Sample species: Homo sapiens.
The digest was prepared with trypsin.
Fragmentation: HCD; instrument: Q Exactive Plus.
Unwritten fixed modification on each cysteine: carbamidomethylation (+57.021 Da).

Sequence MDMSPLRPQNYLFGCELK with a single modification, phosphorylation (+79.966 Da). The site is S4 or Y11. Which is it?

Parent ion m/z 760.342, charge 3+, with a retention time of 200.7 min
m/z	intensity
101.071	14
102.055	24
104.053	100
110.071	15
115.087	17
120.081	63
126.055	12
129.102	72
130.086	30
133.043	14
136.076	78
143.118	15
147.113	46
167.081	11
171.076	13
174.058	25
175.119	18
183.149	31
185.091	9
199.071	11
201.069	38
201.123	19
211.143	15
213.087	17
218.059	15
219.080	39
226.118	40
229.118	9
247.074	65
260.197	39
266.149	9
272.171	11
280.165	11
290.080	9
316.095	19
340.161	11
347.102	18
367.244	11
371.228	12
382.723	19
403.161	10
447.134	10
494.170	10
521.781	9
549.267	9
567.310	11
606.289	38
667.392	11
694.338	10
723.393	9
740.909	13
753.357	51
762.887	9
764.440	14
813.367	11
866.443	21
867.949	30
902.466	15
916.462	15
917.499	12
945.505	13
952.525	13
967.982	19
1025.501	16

ion(s): y12^2 at 762.887 and y14^2 at 867.949 | fits: S4 | does not fit: Y11. Answer: S4 (MDMS[Phospho]PLRPQNYLFGCELK).

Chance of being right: 99%
Fragment ions: 147.113 [y1], 260.197 [y2], 549.267 [y4], 606.289 [y5], 753.357 [y6], 866.443 [y7], 762.887 [y12^2], 867.949 [y14^2], 247.074 [b2], 129.102 [y1-H2O], 130.086 [y1-NH3], 371.228 [y3-H2O], 902.466 [y15-H3PO4^2], 967.982 [y16-H3PO4^2], 1025.501 [y17-H3PO4^2], 447.134 [b4-H3PO4], 813.367 [b7-H3PO4], 219.080 [a2], 183.149 [internal-PL-CO], 211.143 [internal-PL], 218.059 [internal-GC], 226.118 [internal-PQ], 290.080 [internal-CE], 340.161 [internal-PQN], 347.102 [internal-GCE], 367.244 [internal-PLR], 403.161 [internal-CEL], 494.170 [internal-FGCE], 101.071 [imm(Q)], 102.055 [imm(E)], 104.053 [imm(M)], 120.081 [imm(F)], 133.043 [imm(C(cam))], 136.076 [imm(Y)]